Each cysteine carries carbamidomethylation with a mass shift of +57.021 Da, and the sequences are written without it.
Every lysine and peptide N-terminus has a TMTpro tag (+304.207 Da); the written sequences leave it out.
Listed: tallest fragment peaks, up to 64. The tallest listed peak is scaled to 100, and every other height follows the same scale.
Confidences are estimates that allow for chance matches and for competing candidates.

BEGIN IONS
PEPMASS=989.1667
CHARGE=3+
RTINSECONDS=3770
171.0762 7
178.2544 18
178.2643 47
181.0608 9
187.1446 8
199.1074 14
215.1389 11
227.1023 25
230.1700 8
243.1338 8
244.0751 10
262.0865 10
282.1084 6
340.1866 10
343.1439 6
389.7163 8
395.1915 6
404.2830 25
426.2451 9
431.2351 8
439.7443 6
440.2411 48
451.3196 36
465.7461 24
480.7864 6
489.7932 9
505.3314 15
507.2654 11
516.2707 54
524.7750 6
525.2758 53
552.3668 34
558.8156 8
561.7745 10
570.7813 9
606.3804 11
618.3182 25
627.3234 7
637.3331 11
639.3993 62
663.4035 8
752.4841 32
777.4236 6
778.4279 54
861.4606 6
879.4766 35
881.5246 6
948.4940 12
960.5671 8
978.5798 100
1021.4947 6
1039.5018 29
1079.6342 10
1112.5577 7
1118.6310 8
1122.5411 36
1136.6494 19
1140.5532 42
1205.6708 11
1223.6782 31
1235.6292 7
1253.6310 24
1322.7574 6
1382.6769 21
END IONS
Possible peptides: {"VTTGDTCTLECTVSGTPELSTK": "strong"}
Formula: C111[13C]14H211N27[15N]4O46S2 | Backbone bonds with an ion: 20 of 21 | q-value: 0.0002 | Source protein: Titin (Ttn, A2ASS6) | Location: 8485-8506 | Order taken from the database: C11-T12
Peak assignments: y6 978.58, y3 639.40, b5 778.43, b8 1140.55, y1 451.32, b8-H2O 1122.54, b6 879.48, y2 552.37, y4 752.48, y9 1223.68, b7 1039.50, internal PE 227.10, b1 404.28, b9 1253.63, b10 1382.68, y8 1136.65, b2 505.33, internal TP 199.11, b3 606.38, internal TL 215.14, y9-H2O 1205.67, internal TC-H2O 244.08, internal PEL 340.19, internal TC 262.09, y7 1079.63, y6++ 489.79, y8-H2O 1118.63, b4 663.40, y6-H2O 960.57, internal TL-CO 187.14, internal LE 243.13, a8 1112.56, b9-H2O 1235.63, b7-H2O 1021.49, b6-H2O 861.46, y6-H2O++ 480.79, y10 1322.76, y5 881.52

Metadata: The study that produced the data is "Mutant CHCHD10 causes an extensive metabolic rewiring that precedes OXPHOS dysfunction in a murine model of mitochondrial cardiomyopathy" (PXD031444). The specimen is from Mus musculus. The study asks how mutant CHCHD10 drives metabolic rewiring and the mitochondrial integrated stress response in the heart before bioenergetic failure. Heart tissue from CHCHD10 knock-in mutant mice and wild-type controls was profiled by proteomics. Enzyme used for proteolysis: trypsin. The instrument was Orbitrap Fusion Lumos, and the fragmentation method was HCD.